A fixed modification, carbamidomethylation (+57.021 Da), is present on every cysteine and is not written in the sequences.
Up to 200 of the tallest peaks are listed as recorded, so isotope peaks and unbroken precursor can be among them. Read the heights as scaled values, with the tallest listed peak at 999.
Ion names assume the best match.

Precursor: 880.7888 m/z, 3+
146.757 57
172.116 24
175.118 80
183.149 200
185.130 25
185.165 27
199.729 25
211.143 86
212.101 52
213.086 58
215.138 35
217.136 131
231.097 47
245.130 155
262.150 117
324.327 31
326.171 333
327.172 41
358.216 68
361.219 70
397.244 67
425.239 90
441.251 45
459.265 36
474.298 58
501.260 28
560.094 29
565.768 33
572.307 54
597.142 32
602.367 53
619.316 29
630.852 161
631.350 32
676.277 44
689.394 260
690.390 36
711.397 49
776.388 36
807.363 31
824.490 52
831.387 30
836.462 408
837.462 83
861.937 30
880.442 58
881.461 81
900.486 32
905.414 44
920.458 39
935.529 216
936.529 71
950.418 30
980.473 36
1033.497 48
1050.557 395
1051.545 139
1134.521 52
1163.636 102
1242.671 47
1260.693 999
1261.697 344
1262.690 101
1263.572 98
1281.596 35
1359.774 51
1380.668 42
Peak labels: y1 +R at 175.118, y2 +S at 262.150, y3 +V at 361.219, y4 +L at 474.298, y5 +Q at 602.367, y6 +S at 689.394, y7 +F at 836.462, y8 +V at 935.529, y9 +D at 1050.557, y10 +I at 1163.636, y11 +P at 1260.693, y11^2+ at 630.852, y12 +V at 1359.774, b2 +ML at 245.130, b3 +L at 358.216, b4 +T at 459.265, b9 at 980.473, b12 +ATE at 1281.596, b13 +V at 1380.668, y11-H2O at 1242.671, b4-H2O at 441.251, b7-H2O at 776.388, b8-H2O at 905.414, b10-H2O at 1033.497, b11-H2O at 1134.521, b12-H2O at 1263.572, a2 at 217.136, internal PI-CO at 183.149, internal PI at 211.143, internal TE-H2O at 213.086, internal LT at 215.138, internal TE at 231.097, internal EVP at 326.171, internal VPID at 425.239, internal PIDVF at 572.307, internal EVP 13C at 327.172, y11^2+ 13C at 631.350, y7 13C at 837.462, y8 13C at 936.529, y11 13C at 1261.697, y11 13C2 at 1262.690
Likeliest peptide: MLLTMGFEGATEVPIDVFSQLVSR - 99%
Modified residues: none
Monoisotopic mass: 2639.3339 Da
Error: +4.0 ppm
Intensity explained: 83%
Bonds covered: 16 of 23

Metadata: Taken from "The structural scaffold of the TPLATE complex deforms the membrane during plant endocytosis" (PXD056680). The analysed material came from Arabidopsis thaliana. Peptides were produced with trypsin as the protease.